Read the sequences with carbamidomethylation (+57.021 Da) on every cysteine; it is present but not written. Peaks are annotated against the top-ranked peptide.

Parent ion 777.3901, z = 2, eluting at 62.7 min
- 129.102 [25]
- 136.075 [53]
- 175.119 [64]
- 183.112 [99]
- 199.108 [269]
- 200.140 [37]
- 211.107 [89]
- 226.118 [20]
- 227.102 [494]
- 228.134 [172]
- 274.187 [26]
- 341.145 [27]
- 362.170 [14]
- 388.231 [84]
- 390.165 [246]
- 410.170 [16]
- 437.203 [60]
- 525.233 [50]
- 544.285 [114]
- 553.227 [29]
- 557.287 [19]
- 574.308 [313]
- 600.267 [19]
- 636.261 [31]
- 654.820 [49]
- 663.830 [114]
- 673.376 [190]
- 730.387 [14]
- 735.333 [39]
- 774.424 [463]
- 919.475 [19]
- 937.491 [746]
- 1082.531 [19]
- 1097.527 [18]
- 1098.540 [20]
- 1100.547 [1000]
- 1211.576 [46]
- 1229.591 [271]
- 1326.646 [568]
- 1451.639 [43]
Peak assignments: 175.119 (y1), 274.187 (y2), 388.231 (y3), 574.308 (y4), 673.376 (y5), 774.424 (y6), 937.491 (y7), 1100.547 (y8), 1229.591 (y9), 1326.646 (y10), 663.830 (y10++), 228.134 (b2), 557.287 (y4-NH3), 919.475 (y7-H2O), 1082.531 (y8-H2O), 1211.576 (y9-H2O), 654.820 (y10-H2O++), 211.107 (b2-NH3), 437.203 (b4-NH3), 600.267 (b5-NH3), 200.140 (a2), 199.108 (int(PE-CO)), 227.102 (int(PE)), 341.145 (int(NPE)), 390.165 (int(PEY)), 553.227 (int(PEYY)), 136.075 (immonium Y)
Best candidate: LNPEYYTVWNVR (secure)
Modifications: none
Chemical formula: C73H104N18O20
Share of listed intensity explained: 92%
Backbone bonds with an ion: 10 of 11
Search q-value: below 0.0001
Protein's organism: Sordaria macrospora
Neutral mass: 1552.766 Da
Order not shown by the fragments: L1-N2

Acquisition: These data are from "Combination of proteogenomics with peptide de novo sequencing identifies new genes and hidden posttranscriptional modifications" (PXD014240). Species: Sordaria macrospora. The sample: strain: R19027 (wild type); genotype: wild type; genome: PRJNA391581; material: mycelium; time: 7 days; medium: BMM liquid medium; method: trypsin digestion, pH 8. Proteolysis was carried out with trypsin.